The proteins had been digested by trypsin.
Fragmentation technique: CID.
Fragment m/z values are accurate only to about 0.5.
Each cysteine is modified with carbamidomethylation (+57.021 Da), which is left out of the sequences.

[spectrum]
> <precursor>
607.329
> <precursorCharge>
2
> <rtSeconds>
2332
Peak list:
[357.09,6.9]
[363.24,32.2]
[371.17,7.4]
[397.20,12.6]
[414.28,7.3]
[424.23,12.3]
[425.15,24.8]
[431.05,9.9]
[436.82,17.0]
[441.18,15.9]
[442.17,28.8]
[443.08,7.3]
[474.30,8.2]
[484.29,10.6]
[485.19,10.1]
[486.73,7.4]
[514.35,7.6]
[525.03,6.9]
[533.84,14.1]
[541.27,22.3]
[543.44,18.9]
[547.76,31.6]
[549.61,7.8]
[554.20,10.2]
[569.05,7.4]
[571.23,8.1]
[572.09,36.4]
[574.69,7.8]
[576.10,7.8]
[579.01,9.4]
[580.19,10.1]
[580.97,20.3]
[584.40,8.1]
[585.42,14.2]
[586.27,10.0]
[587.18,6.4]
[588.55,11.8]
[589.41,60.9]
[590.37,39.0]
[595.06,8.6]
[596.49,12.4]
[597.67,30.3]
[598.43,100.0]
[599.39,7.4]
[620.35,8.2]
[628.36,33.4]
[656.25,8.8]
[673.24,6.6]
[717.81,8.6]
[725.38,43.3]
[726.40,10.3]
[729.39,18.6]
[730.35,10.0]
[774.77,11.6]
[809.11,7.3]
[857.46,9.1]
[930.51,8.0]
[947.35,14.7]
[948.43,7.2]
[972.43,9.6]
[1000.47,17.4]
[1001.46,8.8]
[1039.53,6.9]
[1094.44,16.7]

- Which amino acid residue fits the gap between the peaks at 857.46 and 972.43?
  gap=114.97; residue=aspartate (D); residue mass=115.03

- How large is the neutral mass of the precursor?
  1212.643 Da = 2 × (m/z − 1.00728).

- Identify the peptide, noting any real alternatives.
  {"GALDQTSGPVLR": "very strong, 99%"}

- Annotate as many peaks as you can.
  484.29  y4
541.27  y5 +G
628.36  y6 +S
729.39  y7 +T
857.46  y8 +Q
972.43  y9 +D
486.73  y9++
543.44  y10++ +L
579.01  y11++ +A
357.09  b4
673.24  b7 +QTS
1039.53  b11
656.25  b7-NH3
598.43  p-H2O++

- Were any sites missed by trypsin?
  Zero missed sites.

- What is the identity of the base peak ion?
  You are looking at p-H2O++ at m/z 598.43, which corresponds to the whole peptide after loss of water.

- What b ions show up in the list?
  b4, b7 and b11.